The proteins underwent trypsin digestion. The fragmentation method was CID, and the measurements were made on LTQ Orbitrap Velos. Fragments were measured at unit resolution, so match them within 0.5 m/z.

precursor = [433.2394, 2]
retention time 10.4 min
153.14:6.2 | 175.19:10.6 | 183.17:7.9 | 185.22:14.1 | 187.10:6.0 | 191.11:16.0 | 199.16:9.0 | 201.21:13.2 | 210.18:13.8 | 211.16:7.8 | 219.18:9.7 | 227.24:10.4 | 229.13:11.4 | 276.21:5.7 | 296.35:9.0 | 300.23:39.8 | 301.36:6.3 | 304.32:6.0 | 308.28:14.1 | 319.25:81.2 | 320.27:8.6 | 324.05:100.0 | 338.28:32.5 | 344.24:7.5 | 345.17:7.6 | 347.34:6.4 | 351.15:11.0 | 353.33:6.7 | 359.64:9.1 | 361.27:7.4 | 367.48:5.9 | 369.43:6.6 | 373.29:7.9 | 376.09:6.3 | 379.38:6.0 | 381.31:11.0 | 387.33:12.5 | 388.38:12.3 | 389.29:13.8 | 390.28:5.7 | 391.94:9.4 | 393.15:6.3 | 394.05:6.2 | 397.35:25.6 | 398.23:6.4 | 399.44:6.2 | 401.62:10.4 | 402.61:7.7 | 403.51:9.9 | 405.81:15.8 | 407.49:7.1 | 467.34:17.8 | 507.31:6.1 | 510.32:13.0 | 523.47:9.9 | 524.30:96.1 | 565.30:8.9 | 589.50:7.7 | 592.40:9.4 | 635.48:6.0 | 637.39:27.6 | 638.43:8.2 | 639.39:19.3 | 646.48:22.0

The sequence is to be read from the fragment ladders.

The precursor sits at m/z 433.2394 with charge 2+, so the neutral mass is 864.464 Da.

From a start of water plus a proton (19.018), the y ions read from the C-terminal end:
y 153.14: +134.12 = a gap of unknown composition
y 210.18: +57.04 = G
y 338.28: +128.10 = K/Q
y 467.34: +129.06 = E
y 524.30: +56.96 = G
y 637.39: +113.09 = L/I
Difference between MH+ and the last y ion: 228.08 = a gap, perhaps D + L/I, or E + V, or M + P, or N + N

Putting the steps together: (228.08 Da)LGE(K/Q)G(134.12 Da). This is not a full sequence. L stands for leucine or isoleucine, which have the same mass.

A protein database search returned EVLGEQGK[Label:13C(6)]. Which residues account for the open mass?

228.08 Da is EV, whose residues add up to 228.111.
134.12 Da is K[Label:13C(6)], whose residues add up to 134.115.
The whole peptide comes to 864.465 Da, against 864.464 measured.

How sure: 0.99
Peak identities: 153.14 (y1); 201.21 (a2); 210.18 (y2); 229.13 (b2); 319.25 (y6^2); 338.28 (y3); 381.31 (b4-H2O); 467.34 (y4); 507.31 (y5-NH3); 510.32 (b5-H2O); 524.30 (y5); 637.39 (y6); 638.43 (y6+i)